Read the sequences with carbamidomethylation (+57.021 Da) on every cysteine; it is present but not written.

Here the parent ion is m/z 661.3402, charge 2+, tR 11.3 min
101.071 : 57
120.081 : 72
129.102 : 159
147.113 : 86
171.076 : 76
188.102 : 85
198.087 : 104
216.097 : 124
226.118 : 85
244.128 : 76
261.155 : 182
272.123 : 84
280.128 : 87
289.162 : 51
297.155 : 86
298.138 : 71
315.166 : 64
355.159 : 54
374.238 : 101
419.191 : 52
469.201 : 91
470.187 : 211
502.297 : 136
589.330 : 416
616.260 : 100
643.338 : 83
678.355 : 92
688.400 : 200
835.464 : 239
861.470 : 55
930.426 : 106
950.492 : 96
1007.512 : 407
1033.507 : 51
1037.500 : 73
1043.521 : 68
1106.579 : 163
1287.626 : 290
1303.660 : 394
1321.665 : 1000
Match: QSVGDFVSGALNK (very high)
Mods: none; Molecular formula: C57H92N16O20; Calculated monoisotopic mass: 1320.6674 Da; Intensity explained: 76%
Ion assignments: 101.071 a1, 120.081 immonium F, 129.102 y1-H2O, 147.113 y1, 188.102 a2, 198.087 b2-H2O, 216.097 b2, 244.128 y2-NH3, 261.155 y2, 272.123 internal-VGD, 297.155 b3-H2O, 298.138 b3-NH3, 315.166 b3, 355.159 b4-NH3, 374.238 y3, 419.191 internal-VGDF, 469.201 b5-H2O, 470.187 b5-NH3, 502.297 y5, 589.330 y6, 688.400 y7, 835.464 y8, 930.426 b10-H2O, 950.492 y9, 1007.512 y10, 1043.521 b11-H2O, 1106.579 y11, 1321.665 precursor

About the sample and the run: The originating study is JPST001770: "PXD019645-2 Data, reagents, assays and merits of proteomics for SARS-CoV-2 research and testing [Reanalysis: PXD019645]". The digestion used trypsin. Measured on Orbitrap Fusion Lumos.